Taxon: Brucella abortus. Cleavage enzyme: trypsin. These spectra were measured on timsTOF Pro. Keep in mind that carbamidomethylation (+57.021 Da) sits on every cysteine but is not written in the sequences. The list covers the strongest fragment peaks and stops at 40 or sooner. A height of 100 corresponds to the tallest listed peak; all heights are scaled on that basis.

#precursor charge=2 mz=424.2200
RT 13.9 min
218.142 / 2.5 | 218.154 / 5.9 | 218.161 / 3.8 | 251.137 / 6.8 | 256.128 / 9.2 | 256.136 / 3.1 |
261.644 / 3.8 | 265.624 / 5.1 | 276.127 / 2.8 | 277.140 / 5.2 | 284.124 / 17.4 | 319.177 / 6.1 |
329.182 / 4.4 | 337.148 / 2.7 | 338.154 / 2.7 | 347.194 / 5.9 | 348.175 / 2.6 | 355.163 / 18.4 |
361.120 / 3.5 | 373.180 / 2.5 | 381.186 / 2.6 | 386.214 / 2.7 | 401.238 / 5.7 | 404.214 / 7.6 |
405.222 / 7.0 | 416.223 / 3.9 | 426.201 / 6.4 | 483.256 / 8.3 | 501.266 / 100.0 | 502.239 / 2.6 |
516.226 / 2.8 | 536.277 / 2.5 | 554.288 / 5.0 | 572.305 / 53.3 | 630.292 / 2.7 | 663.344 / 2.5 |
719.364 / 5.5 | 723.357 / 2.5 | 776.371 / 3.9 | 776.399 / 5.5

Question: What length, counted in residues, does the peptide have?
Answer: Its length is 9 residues.

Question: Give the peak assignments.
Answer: 218.154 -> y(2), 347.194 -> y(3), 404.214 -> y(4), 501.266 -> y(5), 251.137 -> y(5)^2+, 572.305 -> y(6), 719.364 -> y(7), 776.399 -> y(8), 630.292 -> b(7), 329.182 -> y(3)-H2O, 483.256 -> y(5)-H2O, 554.288 -> y(6)-H2O, 284.124 -> internal-PGE, 355.163 -> internal-APGE

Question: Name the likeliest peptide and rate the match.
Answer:
- AGFAPGEAK (prob. 0.99)

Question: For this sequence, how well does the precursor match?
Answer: From the calculated m/z, 424.2191, an error of +2.2 ppm follows.